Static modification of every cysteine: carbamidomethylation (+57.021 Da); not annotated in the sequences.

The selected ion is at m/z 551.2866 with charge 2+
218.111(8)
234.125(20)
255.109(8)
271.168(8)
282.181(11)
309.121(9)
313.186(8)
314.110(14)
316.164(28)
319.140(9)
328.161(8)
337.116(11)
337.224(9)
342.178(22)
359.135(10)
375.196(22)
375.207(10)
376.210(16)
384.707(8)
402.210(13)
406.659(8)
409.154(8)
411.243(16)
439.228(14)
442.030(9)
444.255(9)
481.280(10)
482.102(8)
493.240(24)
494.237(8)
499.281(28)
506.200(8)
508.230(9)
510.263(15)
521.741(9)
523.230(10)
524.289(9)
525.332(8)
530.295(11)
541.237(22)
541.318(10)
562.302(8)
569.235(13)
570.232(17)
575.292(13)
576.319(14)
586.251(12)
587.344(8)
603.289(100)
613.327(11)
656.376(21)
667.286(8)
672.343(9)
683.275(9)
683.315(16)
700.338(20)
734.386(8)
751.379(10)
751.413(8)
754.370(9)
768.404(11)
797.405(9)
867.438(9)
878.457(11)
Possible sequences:
  NFINNPLAQA: 98%
Chemical formula: C49H76N14O15; Calculated mass: 1100.5615 Da; Intensity explained: 36%; Bond coverage: 5 of 9; Protein's organism: Homo sapiens; Residues whose order the peaks leave open: N1-I3, L7-A8, Q9-A10
Peak assignments:
y2 218.111
a2 234.125
internal PLA 282.181
internal LAQ 313.186
internal INN 342.178
b3 375.207
internal INNP 439.228
y5 499.281
a5 575.292
b5-NH3 586.251
b5 603.289
y6 613.327
a6 672.343
b6-NH3 683.315
b6 700.338
b8-NH3 867.438

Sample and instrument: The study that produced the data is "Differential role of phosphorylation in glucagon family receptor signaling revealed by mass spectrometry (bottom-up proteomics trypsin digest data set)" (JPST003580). Source species: Homo sapiens. Sample details: strain: FreeStyle 293-F; material: cells; treatment: glucagon (1-29); dose: 1 µM; time: 10 min. Digestion of the proteins employed trypsin.